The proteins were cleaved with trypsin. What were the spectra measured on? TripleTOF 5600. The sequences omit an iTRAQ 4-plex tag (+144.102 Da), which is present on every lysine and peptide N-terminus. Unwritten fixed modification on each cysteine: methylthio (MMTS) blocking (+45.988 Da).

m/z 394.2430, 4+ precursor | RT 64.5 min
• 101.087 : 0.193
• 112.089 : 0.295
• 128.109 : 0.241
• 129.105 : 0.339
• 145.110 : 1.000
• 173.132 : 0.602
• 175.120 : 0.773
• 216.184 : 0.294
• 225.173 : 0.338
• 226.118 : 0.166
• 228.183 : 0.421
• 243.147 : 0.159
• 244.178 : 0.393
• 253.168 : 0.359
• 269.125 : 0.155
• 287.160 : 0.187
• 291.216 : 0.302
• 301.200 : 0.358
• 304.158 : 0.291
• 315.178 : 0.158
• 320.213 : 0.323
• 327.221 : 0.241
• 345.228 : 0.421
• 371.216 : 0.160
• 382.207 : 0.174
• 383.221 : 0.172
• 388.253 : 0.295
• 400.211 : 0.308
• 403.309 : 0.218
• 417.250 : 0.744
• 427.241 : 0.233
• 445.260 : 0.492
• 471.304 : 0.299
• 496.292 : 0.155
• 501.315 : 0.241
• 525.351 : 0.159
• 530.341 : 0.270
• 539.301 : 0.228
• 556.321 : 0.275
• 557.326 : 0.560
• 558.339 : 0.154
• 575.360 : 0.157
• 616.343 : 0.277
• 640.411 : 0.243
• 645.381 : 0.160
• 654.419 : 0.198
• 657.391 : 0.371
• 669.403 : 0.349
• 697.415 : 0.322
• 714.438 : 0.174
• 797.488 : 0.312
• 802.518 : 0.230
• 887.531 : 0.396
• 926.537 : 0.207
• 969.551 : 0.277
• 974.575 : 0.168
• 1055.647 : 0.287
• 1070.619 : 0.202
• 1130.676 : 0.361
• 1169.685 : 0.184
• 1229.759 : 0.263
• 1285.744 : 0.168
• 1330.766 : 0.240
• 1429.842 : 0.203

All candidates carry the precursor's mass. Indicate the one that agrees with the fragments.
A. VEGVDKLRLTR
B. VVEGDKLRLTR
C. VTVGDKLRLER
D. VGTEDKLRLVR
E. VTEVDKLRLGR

Option C. A count of matched b and y ions gives 3 for A, 3 for B, 10 for C, 4 for D and 6 for E.

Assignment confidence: 99%
Explained peaks: 145.110 (whole tag), 175.120 (y1), 216.184 (a1), 244.178 (b1), 304.158 (y2), 320.213 (y6+++), 327.221 (b2-H2O), 345.228 (b2), 400.211 (y3-NH3), 417.250 (y3), 471.304 (y6-NH3++), 501.315 (b4), 556.321 (y4-NH3), 557.326 (y8-NH3++), 558.339 (int GDKL), 616.343 (b5), 657.391 (y10-NH3++), 669.403 (y5-NH3), 1055.647 (y7-H2O), 1130.676 (y8), 1229.759 (y9)